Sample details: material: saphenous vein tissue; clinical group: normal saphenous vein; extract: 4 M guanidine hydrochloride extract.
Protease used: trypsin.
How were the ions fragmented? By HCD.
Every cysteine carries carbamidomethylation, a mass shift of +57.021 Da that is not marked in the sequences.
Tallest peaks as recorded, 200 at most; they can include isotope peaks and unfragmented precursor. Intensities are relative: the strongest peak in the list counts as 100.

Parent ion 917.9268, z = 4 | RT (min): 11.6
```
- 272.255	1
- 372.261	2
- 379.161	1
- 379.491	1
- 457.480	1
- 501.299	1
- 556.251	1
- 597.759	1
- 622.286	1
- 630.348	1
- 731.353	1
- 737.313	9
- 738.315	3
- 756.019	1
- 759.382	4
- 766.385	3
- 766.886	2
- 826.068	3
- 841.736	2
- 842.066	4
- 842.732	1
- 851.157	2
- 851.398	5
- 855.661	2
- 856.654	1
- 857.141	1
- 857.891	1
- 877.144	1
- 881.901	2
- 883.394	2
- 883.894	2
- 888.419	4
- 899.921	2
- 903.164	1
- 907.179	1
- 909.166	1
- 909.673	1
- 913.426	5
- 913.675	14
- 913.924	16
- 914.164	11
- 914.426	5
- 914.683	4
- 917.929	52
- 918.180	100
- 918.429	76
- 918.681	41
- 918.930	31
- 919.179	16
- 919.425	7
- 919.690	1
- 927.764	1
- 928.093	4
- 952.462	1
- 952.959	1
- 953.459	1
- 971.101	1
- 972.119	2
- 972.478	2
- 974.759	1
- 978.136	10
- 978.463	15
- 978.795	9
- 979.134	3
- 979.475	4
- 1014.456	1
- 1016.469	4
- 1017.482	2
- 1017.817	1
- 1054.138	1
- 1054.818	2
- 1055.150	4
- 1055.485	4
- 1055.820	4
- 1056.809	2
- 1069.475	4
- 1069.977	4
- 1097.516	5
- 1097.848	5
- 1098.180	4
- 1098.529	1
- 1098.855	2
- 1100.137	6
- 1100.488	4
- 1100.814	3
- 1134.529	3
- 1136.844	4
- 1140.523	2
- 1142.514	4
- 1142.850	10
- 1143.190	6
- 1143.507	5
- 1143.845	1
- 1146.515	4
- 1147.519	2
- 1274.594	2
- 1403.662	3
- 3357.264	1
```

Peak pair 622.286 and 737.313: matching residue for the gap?
Difference 115.027, in line with aspartate (D) (residue mass 115.027).

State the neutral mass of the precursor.
The expression (m/z − 1.00728) × 4 evaluates to 3667.678 Da.

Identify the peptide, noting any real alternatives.
SYQKN(+0.98)DWRDAEENKKEDKEKEEEEEEKPK
P(correct): 95%

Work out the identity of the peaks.
372.261: y(3), 501.299: y(4), 630.348: y(5), 759.382: y(6), 888.419: y(7), 1146.515: y(9), 1274.594: y(10), 1403.662: y(11), 766.385: y(12)^2+, 952.462: y(15)^2+, 978.136: y(23)^3+, 1016.469: y(24)^3+, 1054.818: y(25)^3+, 1097.516: y(26)^3+, 379.161: b(3), 622.286: b(5), 737.313: b(6), 597.759: b(9)^2+, 883.394: b(14)^2+, 1069.475: b(17)^2+, 756.019: b(18)^3+, 841.736: b(20)^3+, 927.764: b(22)^3+, 1056.809: b(25)^3+, 1142.514: b(27)^3+, 913.426: precursor-H2O^4+, 913.675: precursor-NH3^4+, 917.929: precursor^4+, 738.315: b(6) M+1, 766.886: y(12)^2+ M+1, 842.066: b(20)^3+ M+1, 883.894: b(14)^2+ M+1, 913.924: precursor-NH3^4+ M+1, 918.180: precursor^4+ M+1, 918.429: precursor^4+ M+2, 918.681: precursor^4+ M+3, 952.959: y(15)^2+ M+1, 953.459: y(15)^2+ M+2, 978.463: y(23)^3+ M+1, 978.795: y(23)^3+ M+2, 979.134: y(23)^3+ M+3, 1055.150: y(25)^3+ M+1, 1055.485: y(25)^3+ M+2, 1055.820: y(25)^3+ M+3, 1069.977: b(17)^2+ M+1, 1097.848: y(26)^3+ M+1, 1098.180: y(26)^3+ M+2, 1142.850: b(27)^3+ M+1, 1143.190: b(27)^3+ M+2, 1147.519: y(9) M+1

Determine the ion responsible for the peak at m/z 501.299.
The identity of the m/z 501.299 peak is y(4): the last 4 residues (EKPK), charge 1+.